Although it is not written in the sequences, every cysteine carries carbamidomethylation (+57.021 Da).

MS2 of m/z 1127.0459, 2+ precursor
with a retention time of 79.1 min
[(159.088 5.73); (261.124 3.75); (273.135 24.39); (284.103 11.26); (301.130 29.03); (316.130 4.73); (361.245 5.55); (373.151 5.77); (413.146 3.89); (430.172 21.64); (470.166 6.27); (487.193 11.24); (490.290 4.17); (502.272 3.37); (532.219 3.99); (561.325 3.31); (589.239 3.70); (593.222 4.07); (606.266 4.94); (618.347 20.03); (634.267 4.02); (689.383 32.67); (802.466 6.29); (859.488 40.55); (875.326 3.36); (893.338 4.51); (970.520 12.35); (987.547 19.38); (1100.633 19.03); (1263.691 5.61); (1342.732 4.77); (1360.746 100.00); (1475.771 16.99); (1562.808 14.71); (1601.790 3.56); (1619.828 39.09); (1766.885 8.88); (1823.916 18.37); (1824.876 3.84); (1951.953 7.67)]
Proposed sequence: NWEGFGSDPYLQGIAGAETIK, almost certain
Modified residues: none | Elemental formula: C102H149N25O33 | Calculated monoisotopic mass: 2252.0750 Da | Precursor error: +1.0 ppm | Bond coverage: 17 of 20 | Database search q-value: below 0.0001 | Protein: beta-glucosidase (SMACR_08511, A0A8S8ZT55) | Residues: 269-289 | Species: Sordaria macrospora
Assigned peaks: internal PY at 261.124, a2 at 273.135, b2-NH3 at 284.103, b2 at 301.130, internal WE at 316.130, y3 at 361.245, internal WEG at 373.151, b3-NH3 at 413.146, b3 at 430.172, b4-NH3 at 470.166, b4 at 487.193, y4 at 490.290, y5 at 561.325, a5 at 606.266, y6 at 618.347, b5 at 634.267, y7 at 689.383, y8 at 802.466, y9 at 859.488, b8-H2O at 875.326, b8 at 893.338, y10-NH3 at 970.520, y10 at 987.547, y11 at 1100.633, y12 at 1263.691, y13-H2O at 1342.732, y13 at 1360.746, y14 at 1475.771, y15 at 1562.808, y16 at 1619.828, y17 at 1766.885, y18 at 1823.916

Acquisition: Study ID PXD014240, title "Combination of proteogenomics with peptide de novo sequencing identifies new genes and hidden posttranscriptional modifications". The sample originates from Sordaria macrospora. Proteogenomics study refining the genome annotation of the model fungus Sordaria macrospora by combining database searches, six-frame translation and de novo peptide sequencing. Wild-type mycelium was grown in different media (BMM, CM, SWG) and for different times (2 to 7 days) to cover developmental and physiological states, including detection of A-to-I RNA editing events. The sample: strain: R19027 (wild type); genotype: wild type; genome: PRJNA391581; material: mycelium; time: 7 days; medium: BMM liquid medium; method: trypsin digestion, pH 8. Digestion enzyme: trypsin.